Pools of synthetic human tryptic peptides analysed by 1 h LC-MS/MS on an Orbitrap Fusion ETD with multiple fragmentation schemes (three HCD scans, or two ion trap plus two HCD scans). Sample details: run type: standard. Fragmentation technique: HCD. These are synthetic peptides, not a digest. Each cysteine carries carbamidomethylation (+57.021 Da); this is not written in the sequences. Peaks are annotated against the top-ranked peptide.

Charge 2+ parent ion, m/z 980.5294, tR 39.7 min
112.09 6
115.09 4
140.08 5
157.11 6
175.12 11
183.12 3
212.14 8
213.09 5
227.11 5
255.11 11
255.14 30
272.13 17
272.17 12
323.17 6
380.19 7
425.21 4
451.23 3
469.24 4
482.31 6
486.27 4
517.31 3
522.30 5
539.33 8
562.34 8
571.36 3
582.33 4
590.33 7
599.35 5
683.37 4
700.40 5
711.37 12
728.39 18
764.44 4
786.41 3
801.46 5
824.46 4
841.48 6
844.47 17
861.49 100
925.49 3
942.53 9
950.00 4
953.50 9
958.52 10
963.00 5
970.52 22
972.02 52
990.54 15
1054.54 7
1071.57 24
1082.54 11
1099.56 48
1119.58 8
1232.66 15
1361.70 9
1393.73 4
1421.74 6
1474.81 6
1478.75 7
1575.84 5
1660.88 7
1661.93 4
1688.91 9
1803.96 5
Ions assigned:
  175.12 y1+
  272.17 y2+
  482.31 y4+
  539.33 y5+
  764.44 y7+
  861.49 y8+
  990.54 y9+
  1119.58 y10+
  1232.66 y11+
  1361.70 y12+
  1575.84 y14+
  1803.96 y16+
  272.13 b2+
  486.27 b4+
  599.35 b5+
  728.39 b6+
  841.48 b7+
  970.52 b8+
  1099.56 b9+
  1421.74 b12+
  711.37 b12++
  1478.75 b13+
  157.11 y1-H2O+
  255.14 y2-NH3+
  522.30 y5-NH3+
  844.47 y8-NH3+
  255.11 b2-NH3+
  469.24 b4-NH3+
  582.33 b5-NH3+
  824.46 b7-NH3+
  953.50 b8-NH3+
  1082.54 b9-NH3+
  571.36 a5+
  700.40 a6+
  942.53 a8+
  1071.57 a9+
  1393.73 a12+
  972.02 p-NH3++
  323.17 int PPQ
  380.19 int PPQG
  590.33 int PPQGPL
  112.09 immonium R-NH3
Call: RDLTLELEEPPQGPLPR
Estimated probability: 0.99
PTMs: none; Elemental formula: C86H142N24O28; Precursor error: +0.9 ppm; Bond coverage: 14 of 16; Precursor neutral mass: 1959.044 Da